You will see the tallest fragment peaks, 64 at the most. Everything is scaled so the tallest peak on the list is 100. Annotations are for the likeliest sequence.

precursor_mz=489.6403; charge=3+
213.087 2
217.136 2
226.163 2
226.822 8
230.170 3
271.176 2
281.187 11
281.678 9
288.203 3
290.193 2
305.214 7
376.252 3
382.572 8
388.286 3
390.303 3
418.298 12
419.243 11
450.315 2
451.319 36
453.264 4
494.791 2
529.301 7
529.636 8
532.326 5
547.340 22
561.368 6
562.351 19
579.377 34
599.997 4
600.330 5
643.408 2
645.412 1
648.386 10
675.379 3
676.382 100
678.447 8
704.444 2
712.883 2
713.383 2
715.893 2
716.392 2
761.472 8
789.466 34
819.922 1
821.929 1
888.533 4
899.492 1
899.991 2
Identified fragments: 451.319 = y1+ +K(+304.21); 226.163 = y1++; 579.377 = y2+ +Q; 290.193 = y2++; 678.447 = y3+ +V; 418.298 = b1+ +(+304.21)-L; 547.340 = b2+ +E; 676.382 = b3+ +E; 789.466 = b4+ +I; 888.533 = b5+ +V; 561.368 = y2-H2O+; 562.351 = y2-NH3+; 281.678 = y2-NH3++; 390.303 = a1+; 648.386 = a3+; 761.472 = a4+; 305.214 = cleaved tag
Likeliest peptide: (+304.21)-LEEIVQK(+304.21)
Confidence: confident, 99%
Elemental formula: C54[13C]14H117N11[15N]4O19 | Explained intensity: 73% | Bonds covered: 6 of 6 | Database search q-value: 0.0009 | From protein: Exodeoxyribonuclease 7 small subunit (xseB, Q6MR96) | Position in protein: 10-16 | Organism: Bdellovibrio bacteriovorus | Stretches of unproven order: none

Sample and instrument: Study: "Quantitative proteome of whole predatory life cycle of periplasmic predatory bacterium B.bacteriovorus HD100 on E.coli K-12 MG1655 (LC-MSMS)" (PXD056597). The material is from Bdellovibrio bacteriovorus HD100. Sample details: strain: HD100 and K-12 MG1655; material: cell pellet; genotype: wild type; medium: Ca/HEPES buffer. Enzyme: trypsin. What were the spectra measured on? Orbitrap Fusion Lumos.